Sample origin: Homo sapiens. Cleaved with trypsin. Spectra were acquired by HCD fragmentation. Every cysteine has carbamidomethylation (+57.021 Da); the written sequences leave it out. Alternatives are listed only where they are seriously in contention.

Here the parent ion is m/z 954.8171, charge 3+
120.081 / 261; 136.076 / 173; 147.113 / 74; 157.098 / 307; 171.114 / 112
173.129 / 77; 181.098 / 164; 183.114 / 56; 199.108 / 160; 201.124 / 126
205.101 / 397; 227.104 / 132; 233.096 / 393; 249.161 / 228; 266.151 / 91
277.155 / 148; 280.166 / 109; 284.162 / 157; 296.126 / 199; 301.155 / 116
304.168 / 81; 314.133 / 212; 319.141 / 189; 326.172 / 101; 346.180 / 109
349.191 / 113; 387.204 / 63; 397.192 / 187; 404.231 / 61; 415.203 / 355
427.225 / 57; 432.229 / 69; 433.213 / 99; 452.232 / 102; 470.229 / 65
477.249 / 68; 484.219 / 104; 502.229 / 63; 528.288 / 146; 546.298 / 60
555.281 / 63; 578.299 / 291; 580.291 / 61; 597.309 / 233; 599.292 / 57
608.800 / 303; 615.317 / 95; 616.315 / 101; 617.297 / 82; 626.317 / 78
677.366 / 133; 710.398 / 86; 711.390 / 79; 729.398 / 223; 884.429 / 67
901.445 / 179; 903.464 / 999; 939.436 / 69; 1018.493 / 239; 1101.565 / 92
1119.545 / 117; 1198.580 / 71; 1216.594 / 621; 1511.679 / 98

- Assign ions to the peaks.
  immonium F (120.08) | y_1 (147.11) | int IG (171.11) | int IS-CO (173.13) | int PT-H2O (181.10) | int IS-H2O (183.11) | int PT (199.11) | int IS (201.12) | a_2 (205.10) | int PE (227.10) | b_2 (233.10) | int VFG (304.17) | int FGN (319.14) | int PEV (326.17) | b_3 (346.18) | y_3 (349.19) | b_4-H2O (415.20) | b_4 (433.21) | y_8 2+ (452.23) | y_4 (477.25) | b_5-H2O (528.29) | b_5 (546.30) | int PEVTQ (555.28) | y_5 (578.30) | y_11 2+ (608.80) | b_6-H2O (615.32) | int PTVFGN (616.32) | int PEVTQA (626.32) | y_6 (677.37) | y_8 (903.46) | y_9 (1018.49) | y_10 (1119.55) | y_11-H2O (1198.58) | y_11 (1216.59)

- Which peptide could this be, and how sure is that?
  TMISLSIGDPTVFGNLPTDPEVTQAMK 0.99

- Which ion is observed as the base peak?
  That peak, m/z 903.464, is y_8: the last 8 residues (PEVTQAMK), charge 1+.

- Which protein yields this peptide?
  Tyrosine aminotransferase (TAT, P17735), residues 72 to 98.

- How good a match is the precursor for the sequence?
  The calculated m/z equals 954.8136; accordingly, the error equals +3.6 ppm.